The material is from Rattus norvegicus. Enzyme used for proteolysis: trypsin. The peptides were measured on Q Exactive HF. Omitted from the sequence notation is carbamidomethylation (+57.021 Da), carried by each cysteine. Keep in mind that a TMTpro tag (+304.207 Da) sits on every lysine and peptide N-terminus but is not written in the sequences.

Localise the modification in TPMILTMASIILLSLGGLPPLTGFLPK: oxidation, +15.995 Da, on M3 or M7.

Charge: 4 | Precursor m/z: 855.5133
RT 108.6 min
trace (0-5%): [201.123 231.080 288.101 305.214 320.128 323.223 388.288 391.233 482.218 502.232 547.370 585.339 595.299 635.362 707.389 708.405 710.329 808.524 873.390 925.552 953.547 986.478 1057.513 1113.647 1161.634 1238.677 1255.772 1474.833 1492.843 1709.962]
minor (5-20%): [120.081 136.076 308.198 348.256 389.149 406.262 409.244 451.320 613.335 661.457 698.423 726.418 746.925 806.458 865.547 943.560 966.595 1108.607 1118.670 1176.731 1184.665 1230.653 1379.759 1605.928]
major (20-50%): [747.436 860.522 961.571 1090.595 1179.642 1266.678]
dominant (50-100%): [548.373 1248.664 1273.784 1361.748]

When tested against b4 at 747.436, b5 at 860.522 and b6 at 961.571, the placement at M7 holds and the placement at M3 does not. The site turns out to be M7: TPMILTM(+15.99)ASIILLSLGGLPPLTGFLPK.

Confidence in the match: 0.99
Marked peaks:
| m/z | ion |
|---|---|
| 451.320 | y1 |
| 548.373 | y2 |
| 661.457 | y3 |
| 808.524 | y4 |
| 865.547 | y5 |
| 966.595 | y6 |
| 1176.731 | y8 |
| 1273.784 | y9 |
| 406.262 | b1 |
| 747.436 | b4 |
| 860.522 | b5 |
| 961.571 | b6 |
| 1108.607 | b7 |
| 1179.642 | b8 |
| 1266.678 | b9 |
| 1379.759 | b10 |
| 1492.843 | b11 |
| 1605.928 | b12 |
| 1255.772 | y9-H2O |
| 943.560 | b6-H2O |
| 1090.595 | b7-H2O |
| 1161.634 | b8-H2O |
| 1248.664 | b9-H2O |
| 1361.748 | b10-H2O |
| 1474.833 | b11-H2O |
| 1238.677 | a9 |
| 201.123 | int SI |
| 308.198 | int LPP |
| 320.128 | int TM(+15.99)A |
| 409.244 | int PPLT |
| 613.335 | int PPLTGF |
| 120.081 | imm(F) |
| 305.214 | intact tag |